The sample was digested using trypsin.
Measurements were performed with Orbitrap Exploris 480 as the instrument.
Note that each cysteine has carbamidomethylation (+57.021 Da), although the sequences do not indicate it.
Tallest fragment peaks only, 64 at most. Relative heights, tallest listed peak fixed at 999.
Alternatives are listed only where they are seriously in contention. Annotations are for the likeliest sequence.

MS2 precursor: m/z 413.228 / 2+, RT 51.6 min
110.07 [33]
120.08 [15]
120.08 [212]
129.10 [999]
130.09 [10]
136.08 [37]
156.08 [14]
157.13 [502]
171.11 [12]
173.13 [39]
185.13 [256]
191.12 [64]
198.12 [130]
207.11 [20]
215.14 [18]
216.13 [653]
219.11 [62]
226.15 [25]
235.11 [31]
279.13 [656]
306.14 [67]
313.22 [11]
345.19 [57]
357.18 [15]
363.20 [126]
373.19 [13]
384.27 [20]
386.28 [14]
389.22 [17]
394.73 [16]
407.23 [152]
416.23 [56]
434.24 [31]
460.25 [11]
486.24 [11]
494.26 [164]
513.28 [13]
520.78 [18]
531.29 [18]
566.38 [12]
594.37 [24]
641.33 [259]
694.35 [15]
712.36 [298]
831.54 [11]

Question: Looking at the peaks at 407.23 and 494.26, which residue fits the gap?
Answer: Peak-to-peak difference 87.03; matches serine (S), residue mass 87.03.

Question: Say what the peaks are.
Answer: 279.13: y2 +PY, 407.23: y3 +K, 494.26: y4 +S, 641.33: y5 +F, 712.36: y6 +A, 185.13: b2 +IA, 389.22: y3-H2O, 694.35: y6-H2O, 157.13: a2, 191.12: internal-AF-CO, 198.12: internal-SK-H2O, 207.11: internal-FS-CO, 216.13: internal-SK, 219.11: internal-AF, 226.15: internal-KP, 235.11: internal-FS, 306.14: internal-AFS, 345.19: internal-FSK-H2O, 363.20: internal-FSK, 434.24: internal-AFSK, 460.25: internal-FSKP, 120.08: imm F, 136.08: imm Y

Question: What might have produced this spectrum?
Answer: IAFSKPY, high